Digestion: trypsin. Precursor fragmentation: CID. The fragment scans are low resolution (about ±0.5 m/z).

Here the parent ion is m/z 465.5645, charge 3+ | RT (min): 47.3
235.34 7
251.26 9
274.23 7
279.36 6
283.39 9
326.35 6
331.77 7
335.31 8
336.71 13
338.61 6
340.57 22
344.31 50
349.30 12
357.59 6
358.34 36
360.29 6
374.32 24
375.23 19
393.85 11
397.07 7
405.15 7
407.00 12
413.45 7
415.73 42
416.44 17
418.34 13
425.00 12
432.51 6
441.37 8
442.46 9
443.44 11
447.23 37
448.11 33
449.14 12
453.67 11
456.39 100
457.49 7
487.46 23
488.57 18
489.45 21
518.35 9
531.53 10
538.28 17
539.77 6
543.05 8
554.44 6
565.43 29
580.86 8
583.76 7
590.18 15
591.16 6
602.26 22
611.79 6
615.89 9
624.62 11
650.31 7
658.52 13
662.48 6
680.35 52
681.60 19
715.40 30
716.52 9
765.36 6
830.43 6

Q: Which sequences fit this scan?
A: DGKDEGLDFTVAK (99%)

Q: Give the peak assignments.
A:
- 283.39: y5 2+ or b3-H2O
- 349.30: b7-H2O 2+
- 358.34: b7 2+
- 415.73: b8 2+
- 418.34: y4
- 489.45: b9 2+
- 539.77: b10 2+
- 565.43: y5
- 602.26: b6
- 611.79: y11 2+
- 615.89: b12-H2O 2+
- 680.35: y6
- 715.40: b7
- 716.52: b7 isotope
- 830.43: b8